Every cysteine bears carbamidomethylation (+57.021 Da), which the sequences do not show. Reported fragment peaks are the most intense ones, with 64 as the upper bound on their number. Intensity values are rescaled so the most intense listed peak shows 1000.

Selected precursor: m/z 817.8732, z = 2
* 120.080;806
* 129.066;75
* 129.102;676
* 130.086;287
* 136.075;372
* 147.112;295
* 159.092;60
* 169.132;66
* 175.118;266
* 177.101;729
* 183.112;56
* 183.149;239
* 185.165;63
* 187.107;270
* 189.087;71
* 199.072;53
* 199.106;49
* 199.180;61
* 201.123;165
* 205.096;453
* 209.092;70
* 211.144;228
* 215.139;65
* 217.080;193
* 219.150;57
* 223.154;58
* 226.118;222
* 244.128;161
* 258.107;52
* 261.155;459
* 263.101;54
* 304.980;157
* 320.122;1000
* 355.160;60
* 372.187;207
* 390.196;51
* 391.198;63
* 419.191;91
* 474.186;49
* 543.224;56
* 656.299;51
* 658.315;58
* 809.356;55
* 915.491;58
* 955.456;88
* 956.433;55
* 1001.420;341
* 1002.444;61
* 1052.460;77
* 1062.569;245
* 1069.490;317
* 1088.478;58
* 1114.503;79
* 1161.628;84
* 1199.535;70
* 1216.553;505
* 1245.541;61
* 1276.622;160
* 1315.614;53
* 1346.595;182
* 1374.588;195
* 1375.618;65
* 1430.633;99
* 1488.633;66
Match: GFDVFNALDLMENK and a sodium ion in place of a proton (+21.982 Da), position not fixed by the fragments [fairly confident]
Peak annotations: y1+ at 147.112 | y2+ at 261.155 | y3+ at 390.196 | y8+ at 955.456 | y9+ at 1069.490 | y10+ at 1216.553 | y11+ at 1315.614 | y11++ at 658.315 | y12+ at 1430.633 | b2+ at 205.096 | b3+ at 320.122 | b4+ at 419.191 | b9+ at 1001.420 | b10+ at 1114.503 | b11+ at 1245.541 | b12+ at 1374.588 | b13+ at 1488.633 | y1-H2O+ at 129.102 | y1-NH3+ at 130.086 | y2-NH3+ at 244.128 | y3-H2O+ at 372.187 | y9-NH3+ at 1052.460 | y10-NH3+ at 1199.535 | a2+ at 177.101 | a12+ at 1346.595 | precursor-NH3++ at 809.356 | int(FD) at 263.101 | immonium F at 120.080

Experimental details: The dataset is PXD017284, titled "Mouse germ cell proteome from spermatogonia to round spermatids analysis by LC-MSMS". organism=Mus musculus. Proteomic profiling of mouse male germ cells isolated at nine sub-stages of spermatogenesis, from spermatogonia through meiosis to round spermatids. Each sample's peptides were split into five high-pH fractions and each fraction was analysed three times. Sample details: material: male germ cells; fraction: fraction 2. Cleaved with trypsin. Fragment spectra were generated by HCD and measured on Q Exactive HF.